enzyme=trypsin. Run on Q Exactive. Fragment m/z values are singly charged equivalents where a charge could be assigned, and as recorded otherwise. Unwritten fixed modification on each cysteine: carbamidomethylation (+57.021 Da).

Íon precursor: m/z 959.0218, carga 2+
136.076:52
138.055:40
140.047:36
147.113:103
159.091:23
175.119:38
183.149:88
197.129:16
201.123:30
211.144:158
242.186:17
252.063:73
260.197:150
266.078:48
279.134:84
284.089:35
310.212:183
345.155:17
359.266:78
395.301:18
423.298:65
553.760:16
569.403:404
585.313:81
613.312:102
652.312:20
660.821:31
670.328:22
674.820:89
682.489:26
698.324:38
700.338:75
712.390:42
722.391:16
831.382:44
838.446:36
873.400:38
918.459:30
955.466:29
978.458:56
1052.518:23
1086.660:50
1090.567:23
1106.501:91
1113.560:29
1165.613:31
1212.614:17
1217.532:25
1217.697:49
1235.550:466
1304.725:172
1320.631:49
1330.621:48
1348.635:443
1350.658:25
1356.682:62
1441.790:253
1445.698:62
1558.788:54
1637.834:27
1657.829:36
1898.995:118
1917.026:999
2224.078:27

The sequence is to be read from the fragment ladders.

The neutral mass of the precursor (m/z 959.0218, 2+) is 1916.029 Da.

From a start of water plus a proton (19.018), the y ions read from the C-terminal end:
y1 147.113: +128.095 = K
y2 260.197: +113.084 = L/I
y3 359.266: +99.069 = V
y5 569.403: +210.137 = a gap that could be L/I + P
y6 682.489: +113.086 = L/I
y? 1086.660: +404.171 = residues left unassigned
y? 1217.697: +131.037 = M
y? 1304.725: +87.028 = S
y? 1441.790: +137.065 = H
Remainder from the last y ion to MH+: 475.25 = residues left unassigned

b ladder as read from the N-terminus, with a proton (1.007) as the base:
b? 613.312: +612.305 = residues left unassigned
b? 700.338: +87.026 = S
b? 831.382: +131.044 = M
b? 978.458: +147.076 = F
b? 1106.501: +128.043 = Q
b? 1235.550: +129.049 = E
b? 1348.635: +113.085 = L/I
b? 1445.698: +97.063 = P
b? 1558.788: +113.090 = L/I
Last b ion to whole peptide (MH+, less water): 340.24 = residues left unassigned

Partial sequence: <475.25>HSMFQELPLVLK. L stands for leucine or isoleucine, which have the same mass.

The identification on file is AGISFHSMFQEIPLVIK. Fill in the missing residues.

AGISF accounts for the 475.25 gap (calc. 475.243).
Its calculated mass is 1916.023 Da, and the precursor gives 1916.029.

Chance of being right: 99%
Assigned peaks:
147.113 → y1
183.149 → int IP-CO
201.123 → int IS
211.144 → int IP
242.186 → y2-H2O
260.197 → y2
310.212 → int PLV
359.266 → y3
423.298 → int IPLV
553.760 → b10^2
569.403 → y5
585.313 → a6
613.312 → b6
674.820 → b12^2
682.489 → y6
700.338 → b7
712.390 → y12-H2O^2
831.382 → b8
838.446 → y14^2
978.458 → b9
1086.660 → y9
1106.501 → b10
1217.532 → b11-H2O
1217.697 → y10
1235.550 → b11
1304.725 → y11
1330.621 → b12-H2O
1348.635 → b12
1441.790 → y12
1445.698 → b13
1558.788 → b14
1657.829 → b15
1917.026 → precursor